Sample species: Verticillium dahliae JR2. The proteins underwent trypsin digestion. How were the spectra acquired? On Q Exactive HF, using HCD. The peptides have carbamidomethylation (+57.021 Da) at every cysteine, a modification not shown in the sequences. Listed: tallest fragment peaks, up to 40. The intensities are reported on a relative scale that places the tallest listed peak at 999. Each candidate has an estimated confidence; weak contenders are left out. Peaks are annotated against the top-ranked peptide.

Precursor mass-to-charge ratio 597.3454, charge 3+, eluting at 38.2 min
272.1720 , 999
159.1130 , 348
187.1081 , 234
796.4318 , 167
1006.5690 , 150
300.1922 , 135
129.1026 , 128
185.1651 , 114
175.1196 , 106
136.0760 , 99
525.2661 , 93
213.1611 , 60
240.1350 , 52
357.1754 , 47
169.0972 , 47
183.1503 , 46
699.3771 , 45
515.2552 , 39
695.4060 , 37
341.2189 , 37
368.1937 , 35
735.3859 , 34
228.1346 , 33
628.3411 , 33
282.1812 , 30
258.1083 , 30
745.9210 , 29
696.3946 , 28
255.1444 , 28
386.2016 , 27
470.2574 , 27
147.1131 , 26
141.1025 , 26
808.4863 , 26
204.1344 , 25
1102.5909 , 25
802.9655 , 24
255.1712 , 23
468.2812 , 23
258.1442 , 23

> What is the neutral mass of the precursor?
It comes to 1789.014 Da, via (m/z − 1.00728) × 3.

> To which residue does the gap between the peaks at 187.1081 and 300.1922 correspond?
A residue mass of 113.0841, that of leucine or isoleucine (L/I), matches the observed gap of 113.0841.

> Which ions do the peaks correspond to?
  175.1196 y1+
  272.1720 y2+
  515.2552 y4+
  628.3411 y5+
  699.3771 y6+
  796.4318 y7+
  1006.5690 y9+
  745.9210 y13++
  187.1081 b2+
  300.1922 b3+
  255.1444 y2-NH3+
  169.0972 b2-H2O+
  282.1812 b3-H2O+
  159.1130 a2+
  185.1651 internal VL-CO
  213.1611 internal VL
  228.1346 internal VQ
  240.1350 internal EK-H2O
  258.1083 internal QE
  258.1442 internal EK
  341.2189 internal LVQ
  357.1754 internal VQE
  368.1937 internal QEK-H2O
  386.2016 internal QEK
  468.2812 internal EKPI
  525.2661 internal PAIQD

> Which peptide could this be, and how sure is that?
SVLVQEKPIPAIQDPR - 99%

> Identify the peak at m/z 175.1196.
The m/z 175.1196 peak is y1+, meaning the last residue (R), charge 1+.

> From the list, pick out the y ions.
y1, y2, y4, y5, y6, y7, y9 and y13.

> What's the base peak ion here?
m/z 272.1720 is identified as y2+, representing the last 2 residues (PR), charge 1+.

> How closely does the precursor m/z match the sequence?
m/z calculated: 597.3439. Resulting error: +2.6 ppm.